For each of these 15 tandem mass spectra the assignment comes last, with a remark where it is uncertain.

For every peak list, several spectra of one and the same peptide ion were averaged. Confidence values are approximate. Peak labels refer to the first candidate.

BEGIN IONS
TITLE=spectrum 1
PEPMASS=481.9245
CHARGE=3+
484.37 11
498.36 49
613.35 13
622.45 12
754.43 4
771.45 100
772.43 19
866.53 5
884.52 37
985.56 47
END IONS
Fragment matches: {"y9-H2O^2": 484.37, "y4": 498.36, "y5": 613.35, "y7-NH3": 754.43, "y7": 771.45, "y7 iso1": 772.43, "y8-H2O": 866.53, "y8": 884.52, "y9": 985.56}
Match: VFVLTLTGDGEHR, probability 90%
Calculated mass: 1442.7518 Da | Explained intensity: 96%

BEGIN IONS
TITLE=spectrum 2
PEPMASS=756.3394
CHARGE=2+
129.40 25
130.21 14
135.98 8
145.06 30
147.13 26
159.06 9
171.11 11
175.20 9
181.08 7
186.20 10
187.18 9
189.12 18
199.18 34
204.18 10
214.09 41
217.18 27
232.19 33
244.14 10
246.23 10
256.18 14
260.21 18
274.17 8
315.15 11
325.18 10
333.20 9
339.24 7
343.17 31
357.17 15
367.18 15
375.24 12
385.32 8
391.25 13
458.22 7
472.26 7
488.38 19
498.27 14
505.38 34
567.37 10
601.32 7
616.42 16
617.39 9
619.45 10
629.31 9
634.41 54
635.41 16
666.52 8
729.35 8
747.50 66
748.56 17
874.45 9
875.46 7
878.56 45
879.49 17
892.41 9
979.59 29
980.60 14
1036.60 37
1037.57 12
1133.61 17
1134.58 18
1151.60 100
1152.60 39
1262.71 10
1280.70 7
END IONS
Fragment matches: {"b2": 145.06, "y1": 147.13, "a3": 204.18, "b3-H2O": 214.09, "b3": 232.19, "y2": 260.21, "a4": 333.20, "b4-H2O": 343.17, "y3": 391.25, "b5-H2O": 458.22, "y4-NH3": 488.38, "y4": 505.38, "y5-H2O": 616.42, "y5": 634.41, "y5 iso1": 635.41, "y6-H2O": 729.35, "y7": 878.56, "y7 iso1": 879.49, "y8": 979.59, "y8 iso1": 980.60, "y9": 1036.60, "y9 iso1": 1037.57, "y10-H2O": 1133.61, "y10-NH3": 1134.58, "y10": 1151.60, "y10 iso1": 1152.60, "y11-H2O": 1262.71, "y11": 1280.70}
Match: SGSEN[Deamidated]GTMIENMIK, probability 99%
Calculated mass: 1510.6643 Da | Explained intensity: 59%

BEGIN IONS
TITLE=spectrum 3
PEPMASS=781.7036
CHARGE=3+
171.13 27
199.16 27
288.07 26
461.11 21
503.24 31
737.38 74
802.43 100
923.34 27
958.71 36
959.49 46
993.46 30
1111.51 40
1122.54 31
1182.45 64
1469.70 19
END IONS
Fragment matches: {"y16^2": 958.71, "y8": 1111.51, "y19^2": 1122.54, "y9": 1182.45, "y12": 1469.70}
Match: VLVDC[Carbamidomethyl]TADTSVASHYYDWLK, probability 90%
Calculated mass: 2342.0889 Da | Explained intensity: 32%

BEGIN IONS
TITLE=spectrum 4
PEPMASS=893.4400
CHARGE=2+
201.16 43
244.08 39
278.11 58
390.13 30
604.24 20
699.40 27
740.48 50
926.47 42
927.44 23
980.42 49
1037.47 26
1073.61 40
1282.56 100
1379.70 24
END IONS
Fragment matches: {"y7": 926.47, "y7 iso1": 927.44, "y8-NH3": 1037.47, "y10": 1282.56}
Match: VLYQLDQEC[Carbamidomethyl]LDVYK, probability 60%

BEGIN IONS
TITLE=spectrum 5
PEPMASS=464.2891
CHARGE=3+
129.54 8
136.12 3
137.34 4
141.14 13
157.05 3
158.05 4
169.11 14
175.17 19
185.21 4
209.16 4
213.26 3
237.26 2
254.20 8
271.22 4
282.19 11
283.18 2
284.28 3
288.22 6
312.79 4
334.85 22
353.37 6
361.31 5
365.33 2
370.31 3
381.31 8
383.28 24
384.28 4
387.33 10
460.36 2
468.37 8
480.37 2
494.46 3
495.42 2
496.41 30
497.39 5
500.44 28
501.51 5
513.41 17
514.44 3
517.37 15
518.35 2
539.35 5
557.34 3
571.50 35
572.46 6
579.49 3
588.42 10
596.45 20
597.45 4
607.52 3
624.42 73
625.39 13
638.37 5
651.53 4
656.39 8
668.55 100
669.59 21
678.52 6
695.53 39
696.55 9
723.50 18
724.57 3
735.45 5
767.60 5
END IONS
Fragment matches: {"y1": 175.17, "b2": 254.20, "y2-NH3": 271.22, "y2": 288.22, "y6^2": 334.85, "y3-NH3": 370.31, "b3": 383.28, "y3": 387.33, "b4": 496.41, "b4 iso1": 497.39, "y4": 500.44, "y4 iso1": 501.51, "y5": 571.50, "y5 iso1": 572.46, "a5": 596.45, "b5": 624.42, "b5 iso1": 625.39, "y6": 668.55, "y6 iso1": 669.59, "b6": 723.50, "b6 iso1": 724.57, "y7": 767.60}
Match: RPEIQVPALVLR, probability 99%
Calculated mass: 1389.8456 Da | Explained intensity: 63%

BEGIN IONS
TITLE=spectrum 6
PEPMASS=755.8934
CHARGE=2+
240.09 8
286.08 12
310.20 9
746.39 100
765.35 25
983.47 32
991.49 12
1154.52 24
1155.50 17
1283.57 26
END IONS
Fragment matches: {"y6": 746.39, "b7": 765.35, "b9": 991.49, "y10": 1154.52, "y10 iso1": 1155.50, "y11": 1283.57}
Match: VKEGDHVIIGQC[Carbamidomethyl]R, probability 90%
Calculated mass: 1509.7722 Da | Explained intensity: 77% | Taxon: Zea mays

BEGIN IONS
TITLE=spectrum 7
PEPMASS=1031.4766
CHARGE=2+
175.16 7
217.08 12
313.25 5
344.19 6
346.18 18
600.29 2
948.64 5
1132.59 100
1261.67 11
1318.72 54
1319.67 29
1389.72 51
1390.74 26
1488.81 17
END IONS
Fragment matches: {"y1": 175.16, "b2": 217.08, "b3": 346.18, "y8": 948.64, "y10": 1132.59, "y11": 1261.67, "y12": 1318.72, "y12 iso1": 1319.67, "y13": 1389.72, "y13 iso1": 1390.74, "y14": 1488.81}
Match: TDEVEVAGEPSSEEVETVR, probability 99%
Calculated mass: 2060.9386 Da | Explained intensity: 96%

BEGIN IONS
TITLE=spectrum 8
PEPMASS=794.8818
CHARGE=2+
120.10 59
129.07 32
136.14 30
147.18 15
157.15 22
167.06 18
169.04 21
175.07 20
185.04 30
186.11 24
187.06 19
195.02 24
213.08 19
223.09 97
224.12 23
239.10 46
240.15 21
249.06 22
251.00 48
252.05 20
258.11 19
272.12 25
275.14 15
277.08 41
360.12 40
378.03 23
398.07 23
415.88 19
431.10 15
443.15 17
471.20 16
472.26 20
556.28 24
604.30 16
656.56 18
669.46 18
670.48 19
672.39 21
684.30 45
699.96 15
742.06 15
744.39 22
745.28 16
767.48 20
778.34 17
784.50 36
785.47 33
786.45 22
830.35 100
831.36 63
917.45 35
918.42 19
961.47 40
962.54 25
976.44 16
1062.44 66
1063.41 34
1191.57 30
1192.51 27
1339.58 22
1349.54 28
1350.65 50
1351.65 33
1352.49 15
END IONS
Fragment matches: {"imm. F": 120.10, "y1-H2O": 129.07, "imm. Y": 136.14, "a2": 223.09, "b2": 251.00, "y2-NH3": 258.11, "y2": 275.14, "b3": 398.07, "y7^2": 415.88, "y8-H2O^2": 472.26, "y5": 604.30, "y7": 830.35, "y7 iso1": 831.36, "y8": 961.47, "y8 iso1": 962.54, "y9": 1062.44, "y9 iso1": 1063.41, "y10": 1191.57, "y10 iso1": 1192.51}
Match: SYFETMPESELKK, probability 99%
Calculated mass: 1587.7491 Da | Explained intensity: 41%

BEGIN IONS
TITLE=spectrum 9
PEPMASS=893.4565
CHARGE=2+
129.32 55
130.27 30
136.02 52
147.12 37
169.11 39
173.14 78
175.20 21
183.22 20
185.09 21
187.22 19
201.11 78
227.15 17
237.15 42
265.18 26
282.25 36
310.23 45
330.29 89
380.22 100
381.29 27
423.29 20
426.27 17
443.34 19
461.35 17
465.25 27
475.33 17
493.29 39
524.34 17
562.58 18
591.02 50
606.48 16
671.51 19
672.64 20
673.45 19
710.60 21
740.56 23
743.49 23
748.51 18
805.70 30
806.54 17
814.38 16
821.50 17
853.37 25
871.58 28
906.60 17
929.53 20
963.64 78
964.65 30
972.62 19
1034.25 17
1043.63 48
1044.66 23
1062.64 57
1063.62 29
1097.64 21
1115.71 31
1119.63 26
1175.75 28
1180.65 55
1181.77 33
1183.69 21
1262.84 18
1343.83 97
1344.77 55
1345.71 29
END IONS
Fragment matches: {"imm. Y": 136.02, "y1": 147.12, "a2": 237.15, "b2": 265.18, "y2": 310.23, "b3": 380.22, "b3 iso1": 381.29, "y3": 423.29, "a4": 465.25, "b4-H2O": 475.33, "b4": 493.29, "y4": 524.34, "y10^2": 591.02, "b5": 606.48, "y5": 671.51, "b6": 743.49, "b7": 814.38, "b8": 929.53, "y8": 972.62, "y9": 1043.63, "y9 iso1": 1044.66, "b10-H2O": 1097.64, "b10": 1115.71, "y10": 1180.65, "y10 iso1": 1181.77}
Match: TYDLIHADSVFTLYK, probability 99%
Calculated mass: 1784.8985 Da | Explained intensity: 39%

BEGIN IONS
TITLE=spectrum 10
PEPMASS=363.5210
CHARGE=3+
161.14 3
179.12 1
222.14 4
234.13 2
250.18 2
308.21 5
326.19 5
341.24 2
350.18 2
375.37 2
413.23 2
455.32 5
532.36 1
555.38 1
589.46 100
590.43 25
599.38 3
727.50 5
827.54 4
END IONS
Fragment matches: {"y5": 589.46, "y5 iso1": 590.43, "y7": 827.54}
Match: SSSTHFGLPR, probability 75%

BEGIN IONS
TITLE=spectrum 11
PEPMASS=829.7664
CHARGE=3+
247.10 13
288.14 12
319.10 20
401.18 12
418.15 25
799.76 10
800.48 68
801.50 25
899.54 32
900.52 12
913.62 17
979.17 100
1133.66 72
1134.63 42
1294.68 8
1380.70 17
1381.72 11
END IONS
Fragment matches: {"y2": 288.14, "y3 or b4-NH3": 401.18, "b4": 418.15, "y15^2": 799.76, "y8": 800.48, "y8 iso1": 801.50, "y9": 899.54, "y9 iso1": 900.52, "y18-H2O^2": 913.62, "y19^2": 979.17, "y11": 1133.66, "y11 iso1": 1134.63, "y13": 1380.70, "y13 iso1": 1381.72}
Match: VGFNIISGTSMSC[Carbamidomethyl]PHVSGLAALLR, probability 90%
Calculated mass: 2486.2774 Da | Explained intensity: 92%

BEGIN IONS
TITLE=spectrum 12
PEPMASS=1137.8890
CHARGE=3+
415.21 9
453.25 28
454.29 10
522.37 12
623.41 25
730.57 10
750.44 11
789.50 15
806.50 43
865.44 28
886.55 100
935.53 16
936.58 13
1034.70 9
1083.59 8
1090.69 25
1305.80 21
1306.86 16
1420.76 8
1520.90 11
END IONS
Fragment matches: {"y4": 522.37, "b7": 750.44, "y7": 789.50, "b8": 865.44, "y8": 886.55, "y10": 1090.69, "y13": 1305.80, "y13 iso1": 1306.86, "y15": 1520.90}
Match: VDHLDVADLPMLNTDLETNGGTGFPPAVEAFR, probability 90%
Calculated mass: 3410.6453 Da | Explained intensity: 57%

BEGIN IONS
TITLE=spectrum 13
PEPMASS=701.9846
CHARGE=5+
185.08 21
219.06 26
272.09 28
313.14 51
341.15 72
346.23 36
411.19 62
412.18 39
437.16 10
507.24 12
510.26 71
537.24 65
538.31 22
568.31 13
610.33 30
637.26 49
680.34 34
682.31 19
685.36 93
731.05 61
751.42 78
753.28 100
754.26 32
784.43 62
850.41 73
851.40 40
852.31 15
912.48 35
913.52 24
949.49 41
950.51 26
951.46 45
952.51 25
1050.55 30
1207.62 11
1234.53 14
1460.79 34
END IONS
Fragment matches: {"b4^2": 185.08, "a4": 341.15, "b6": 537.24, "b6 iso1": 538.31, "y6": 685.36, "b8": 751.42, "y7": 784.43, "b9": 850.41, "b9 iso1": 851.40, "y8": 912.48, "y8 iso1": 913.52, "b10": 949.49, "b10 iso1": 950.51}
Match: VGLVAPVDVVVPPGNTGLDPSQTSFFQVLNIPTK, probability 60%

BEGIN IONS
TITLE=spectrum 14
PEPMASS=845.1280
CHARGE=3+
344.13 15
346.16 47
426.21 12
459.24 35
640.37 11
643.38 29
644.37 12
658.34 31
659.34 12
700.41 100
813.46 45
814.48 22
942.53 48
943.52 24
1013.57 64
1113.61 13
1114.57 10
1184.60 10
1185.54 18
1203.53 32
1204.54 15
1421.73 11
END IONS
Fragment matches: {"y4": 346.16, "y5": 459.24, "b7-H2O": 640.37, "y7": 643.38, "y7 iso1": 644.37, "b7": 658.34, "b7 iso1": 659.34, "y8": 700.41, "y9": 813.46, "y9 iso1": 814.48, "y10": 942.53, "y10 iso1": 943.52, "y11": 1013.57, "b14": 1203.53, "b14 iso1": 1204.54, "b16": 1421.73}
Match: SGMVLGLGTGSTAAFAVAEIGALLAAGK, probability 90%
Calculated mass: 2532.3622 Da | Explained intensity: 87%

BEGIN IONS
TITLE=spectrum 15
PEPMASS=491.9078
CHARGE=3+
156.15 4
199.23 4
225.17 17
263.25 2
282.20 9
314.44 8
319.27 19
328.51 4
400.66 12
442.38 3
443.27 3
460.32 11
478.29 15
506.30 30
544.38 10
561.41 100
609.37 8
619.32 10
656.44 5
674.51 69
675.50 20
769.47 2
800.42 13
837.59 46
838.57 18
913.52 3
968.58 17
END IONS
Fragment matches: {"b3": 282.20, "b6^2": 319.27, "b7^2": 400.66, "a5": 478.29, "b5": 506.30, "y4-NH3": 544.38, "y4": 561.41, "a6": 609.37, "b6-H2O": 619.32, "y5": 674.51, "y5 iso1": 675.50, "b7": 800.42, "y6": 837.59, "y6 iso1": 838.57, "b8": 913.52, "y7": 968.58}
Match: SGHSHMYLC[Carbamidomethyl]LLR, probability 90%
Calculated mass: 1472.7017 Da | Explained intensity: 86%

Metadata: Organism: Zea mays. MS2 fragmentation method: HCD. MS2 resolution: low (0.5 m/z tolerance).